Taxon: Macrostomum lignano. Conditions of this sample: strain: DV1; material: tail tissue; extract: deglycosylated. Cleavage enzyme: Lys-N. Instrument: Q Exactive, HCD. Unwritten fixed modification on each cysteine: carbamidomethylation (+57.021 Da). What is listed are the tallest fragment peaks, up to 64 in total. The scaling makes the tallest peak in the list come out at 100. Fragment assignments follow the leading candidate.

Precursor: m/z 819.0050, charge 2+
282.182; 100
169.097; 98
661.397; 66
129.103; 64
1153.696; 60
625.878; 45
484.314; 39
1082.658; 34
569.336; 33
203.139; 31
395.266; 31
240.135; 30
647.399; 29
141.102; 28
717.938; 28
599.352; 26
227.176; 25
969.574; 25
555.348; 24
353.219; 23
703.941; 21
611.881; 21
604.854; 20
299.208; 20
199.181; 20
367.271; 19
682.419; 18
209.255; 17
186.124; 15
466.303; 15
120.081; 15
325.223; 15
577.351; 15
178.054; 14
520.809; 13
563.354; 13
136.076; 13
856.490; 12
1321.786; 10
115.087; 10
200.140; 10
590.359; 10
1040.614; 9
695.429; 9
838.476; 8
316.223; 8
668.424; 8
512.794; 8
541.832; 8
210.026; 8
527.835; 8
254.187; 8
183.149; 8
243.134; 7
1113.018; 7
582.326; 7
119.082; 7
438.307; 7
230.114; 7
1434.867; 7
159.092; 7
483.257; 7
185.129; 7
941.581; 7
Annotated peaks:
141.10,internal AP-CO
169.10,internal AP
185.13,y2-H2O
199.18,internal II-CO
200.14,b2
203.14,y2
227.18,internal II
240.14,internal APA
243.13,internal EI
282.18,b3-NH3
299.21,b3
316.22,y3
353.22,internal IAPA
395.27,internal IIAP
483.26,b5-NH3
484.31,y5
541.83,b10²⁺
555.35,y6
577.35,b11²⁺
582.33,b6-NH3
599.35,b6
625.88,b12²⁺
661.40,b13²⁺
717.94,b14²⁺
838.48,b8-H2O
856.49,b8
941.58,a9
969.57,b9
1082.66,b10
1153.70,b11
1321.79,b13
1434.87,b14
Best hit: KAVSNVKEIIAPALLA
Estimated probability: 99%
Other possibilities: none close
Modifications: none | Molecular formula: C75H133N19O21 | Precursor error: +1.9 ppm | Bonds covered: 10 of 15 | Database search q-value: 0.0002